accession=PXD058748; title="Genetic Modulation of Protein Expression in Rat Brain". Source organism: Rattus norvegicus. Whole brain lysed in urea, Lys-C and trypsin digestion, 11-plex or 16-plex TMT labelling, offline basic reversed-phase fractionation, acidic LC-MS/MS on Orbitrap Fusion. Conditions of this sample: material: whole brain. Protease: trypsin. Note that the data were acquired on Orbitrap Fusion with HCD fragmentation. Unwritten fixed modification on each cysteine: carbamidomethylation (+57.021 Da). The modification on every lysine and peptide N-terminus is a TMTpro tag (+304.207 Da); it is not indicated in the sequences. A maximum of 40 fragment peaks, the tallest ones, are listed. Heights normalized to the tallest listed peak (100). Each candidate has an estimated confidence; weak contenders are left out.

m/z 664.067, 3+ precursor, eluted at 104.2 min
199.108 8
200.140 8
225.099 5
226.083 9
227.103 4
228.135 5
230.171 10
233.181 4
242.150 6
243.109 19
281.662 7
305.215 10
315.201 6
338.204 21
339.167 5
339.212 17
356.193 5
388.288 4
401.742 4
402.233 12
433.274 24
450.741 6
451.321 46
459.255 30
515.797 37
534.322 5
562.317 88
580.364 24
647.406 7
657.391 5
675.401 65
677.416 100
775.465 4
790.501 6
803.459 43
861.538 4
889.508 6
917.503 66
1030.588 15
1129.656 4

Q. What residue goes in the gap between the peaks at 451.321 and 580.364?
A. Taking the difference yields 129.043, in agreement with glutamate (E), residue mass 129.043.

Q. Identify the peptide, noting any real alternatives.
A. QELQNLVAIPEK
Assignment confidence: high
Alternatives: none in contention

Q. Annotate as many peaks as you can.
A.
int. PE-CO: 199.11
int. NL-CO: 200.14
int. PE: 227.10
int. NL: 228.14
int. LQ: 242.15
int. QN: 243.11
cleaved tag: 305.22
y3^2: 339.21
int. LQN: 356.19
b1: 433.27
y1: 451.32
a2: 534.32
b2: 562.32
y2: 580.36
a3: 647.41
b3-H2O: 657.39
b3: 675.40
y3: 677.42
a4: 775.47
y4: 790.50
b4: 803.46
y5: 861.54
a5: 889.51
b5: 917.50
b6: 1030.59
b7: 1129.66

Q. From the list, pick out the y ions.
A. y1, y2, y3, y4 and y5.

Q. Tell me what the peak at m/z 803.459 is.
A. It is b4 at m/z 803.459: the first 4 residues (QELQ), charge 1+.